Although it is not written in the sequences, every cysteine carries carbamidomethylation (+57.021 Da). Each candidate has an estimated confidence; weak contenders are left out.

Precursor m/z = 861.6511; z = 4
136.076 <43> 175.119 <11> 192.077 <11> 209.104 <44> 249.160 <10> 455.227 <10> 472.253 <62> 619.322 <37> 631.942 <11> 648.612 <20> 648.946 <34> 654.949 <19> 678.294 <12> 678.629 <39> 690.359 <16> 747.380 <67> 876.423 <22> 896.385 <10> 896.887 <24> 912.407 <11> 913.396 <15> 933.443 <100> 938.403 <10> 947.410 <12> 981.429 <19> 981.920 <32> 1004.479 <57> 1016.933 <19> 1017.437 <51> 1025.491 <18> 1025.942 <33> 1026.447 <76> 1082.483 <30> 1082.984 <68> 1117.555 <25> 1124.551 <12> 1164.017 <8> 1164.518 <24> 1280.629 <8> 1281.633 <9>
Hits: {"AHPDAELFVHPECGCATSALYLAGEGAFPAER": 0.90}
Modifications: only the fixed ones; Precursor mass error: +1.2 ppm; Explained intensity: 66%; Protein: Quinolinate synthase (nadA, P9WJK1); Protein positions: 218-249; Residues the ladder does not order: A1-H2, P3-H10, P11-A16, T17-A19, P29-E31
Marked peaks: y1 +R = 175.12; y4 +PAE = 472.25; y5 +F = 619.32; y6 +A = 690.36; y7 +G = 747.38; y8 +E = 876.42; y9 +G = 933.44; y10 +A = 1004.48; y12 +YL = 1280.63; b2 +AH = 209.10; b10 = 1117.56; b16++ = 896.39; b19++ +TSA = 1025.94; b20++ +L = 1082.48; b21++ +Y = 1164.02; y4-NH3 = 455.23; b19-H2O++ = 1016.93; imm. Y = 136.08; b19++ iso1 = 1026.45; b20++ iso1 = 1082.98; y12 iso1 = 1281.63

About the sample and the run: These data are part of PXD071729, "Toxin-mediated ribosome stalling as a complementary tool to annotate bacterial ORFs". Material from Mycobacterium tuberculosis H37Rv was analysed. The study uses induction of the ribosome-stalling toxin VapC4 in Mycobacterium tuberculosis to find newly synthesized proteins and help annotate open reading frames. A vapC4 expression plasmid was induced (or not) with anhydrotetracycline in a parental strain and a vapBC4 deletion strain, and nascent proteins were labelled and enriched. Protease: trypsin. Instrument used: Orbitrap Eclipse.